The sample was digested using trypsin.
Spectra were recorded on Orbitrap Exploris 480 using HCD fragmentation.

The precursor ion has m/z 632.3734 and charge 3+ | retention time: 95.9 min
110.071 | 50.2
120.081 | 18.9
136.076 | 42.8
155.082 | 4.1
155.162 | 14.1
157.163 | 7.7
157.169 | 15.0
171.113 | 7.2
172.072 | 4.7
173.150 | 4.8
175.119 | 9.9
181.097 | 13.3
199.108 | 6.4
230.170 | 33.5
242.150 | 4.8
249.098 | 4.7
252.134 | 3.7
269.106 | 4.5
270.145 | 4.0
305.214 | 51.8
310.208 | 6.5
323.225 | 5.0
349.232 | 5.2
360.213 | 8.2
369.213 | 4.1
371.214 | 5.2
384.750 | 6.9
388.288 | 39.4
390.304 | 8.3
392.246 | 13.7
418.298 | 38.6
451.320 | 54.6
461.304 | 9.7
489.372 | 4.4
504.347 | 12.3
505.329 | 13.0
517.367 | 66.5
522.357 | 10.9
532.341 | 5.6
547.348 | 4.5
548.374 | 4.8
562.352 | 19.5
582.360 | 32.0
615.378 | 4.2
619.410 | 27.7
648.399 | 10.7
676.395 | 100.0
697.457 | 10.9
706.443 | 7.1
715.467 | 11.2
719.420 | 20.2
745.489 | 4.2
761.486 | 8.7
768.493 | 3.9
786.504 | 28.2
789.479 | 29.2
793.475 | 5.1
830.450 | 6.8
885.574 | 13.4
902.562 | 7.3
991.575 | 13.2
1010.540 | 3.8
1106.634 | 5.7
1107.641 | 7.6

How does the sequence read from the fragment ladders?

For precursor m/z 632.3734 and charge 3+: neutral mass 1894.098 Da.

The y-ion series, read from the C-terminus, with a start of 19.018 (water plus a proton):
y1 451.320: +432.302 = K(+304.21)
y2 582.360: +131.040 = M
y3 719.420: +137.060 = H
y5 1010.540: +291.120 = maybe Q + Y; order not shown
From: last y ion; to: whole peptide (MH+); difference: 884.57 = a gap of unknown composition

b ions, from the N-terminus, starting at a proton (1.007):
b1 418.298: +417.291 = L/I with the terminal +304.21
b2 517.367: +99.069 = V
b4 715.467: +198.100 = maybe P + T; order not shown
b5 786.504: +71.037 = A
b6 885.574: +99.070 = V

So far the sequence reads [TMTpro]-LV<gap 198.100>AV<gap 291.120>HMK[TMTpro], with masses in place of the unread parts. I and L are not distinguished.

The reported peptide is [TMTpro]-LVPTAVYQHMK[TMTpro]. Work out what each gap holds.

Gap 198.100 -> PT (198.100)
Gap 291.120 -> YQ (291.122)
The peptide's calculated mass is 1894.100 Da.

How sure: confident
Annotation: [(110.071, "imm. H"), (136.076, "imm. Y"), (252.134, "internal-PTA-18"), (270.145, "internal-PTA"), (305.214, "whole tag"), (360.213, "y3^2"), (369.213, "internal-VPTA"), (390.304, "a1"), (418.298, "b1"), (451.320, "y1"), (489.372, "a2"), (517.367, "b2"), (582.360, "y2"), (697.457, "b4-18"), (715.467, "b4"), (719.420, "y3"), (768.493, "b5-18"), (786.504, "b5"), (830.450, "y4-17"), (885.574, "b6"), (1010.540, "y5")]
Another precursor seems to contribute: [TMTpro]-SLGNILQAK[TMTpro]PTSSPAK[TMTpro], 4+, precursor 631.89. Ions: b2 505.329, y2 522.357, b3 562.352, y3 619.410, b4 676.395, y4 706.443, b5 789.479, y5 793.475, b6 902.562, y7 991.575